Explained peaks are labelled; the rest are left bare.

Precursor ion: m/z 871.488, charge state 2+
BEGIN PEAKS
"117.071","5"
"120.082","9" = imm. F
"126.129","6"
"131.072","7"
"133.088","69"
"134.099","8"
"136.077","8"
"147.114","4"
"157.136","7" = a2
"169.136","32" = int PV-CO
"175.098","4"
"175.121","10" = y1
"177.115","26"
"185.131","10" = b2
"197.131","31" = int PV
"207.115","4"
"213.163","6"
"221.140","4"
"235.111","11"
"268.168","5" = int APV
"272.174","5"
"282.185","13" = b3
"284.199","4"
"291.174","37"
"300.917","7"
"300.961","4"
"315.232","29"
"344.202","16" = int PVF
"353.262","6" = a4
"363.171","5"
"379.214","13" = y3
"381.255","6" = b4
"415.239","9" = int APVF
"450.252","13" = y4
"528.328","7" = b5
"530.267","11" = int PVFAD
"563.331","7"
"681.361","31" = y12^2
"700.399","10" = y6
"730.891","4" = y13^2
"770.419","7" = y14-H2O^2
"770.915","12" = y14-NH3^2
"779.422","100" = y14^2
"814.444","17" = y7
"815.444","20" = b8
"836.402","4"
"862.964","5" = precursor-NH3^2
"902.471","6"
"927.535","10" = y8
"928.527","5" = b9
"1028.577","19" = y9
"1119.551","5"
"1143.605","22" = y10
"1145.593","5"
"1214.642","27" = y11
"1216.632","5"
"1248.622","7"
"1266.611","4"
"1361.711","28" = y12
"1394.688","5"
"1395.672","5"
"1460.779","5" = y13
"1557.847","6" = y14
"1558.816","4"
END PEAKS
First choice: LAPVFADTLNHLAGFR
ID confidence: near certain, 99%
PTMs: none; Cleavages seen: 12 of 15; Neutral mass: 1740.961 Da; Residues the ladder does not order: L1-A2, H11-L12, G14-F15

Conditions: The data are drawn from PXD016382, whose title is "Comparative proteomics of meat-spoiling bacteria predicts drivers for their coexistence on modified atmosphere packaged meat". Sample conditions: material: bacterial cells; medium: meat simulation medium; time: exponential growth phase. The digest was prepared with trypsin. Instrument: Q Exactive HF-X; fragmentation: HCD.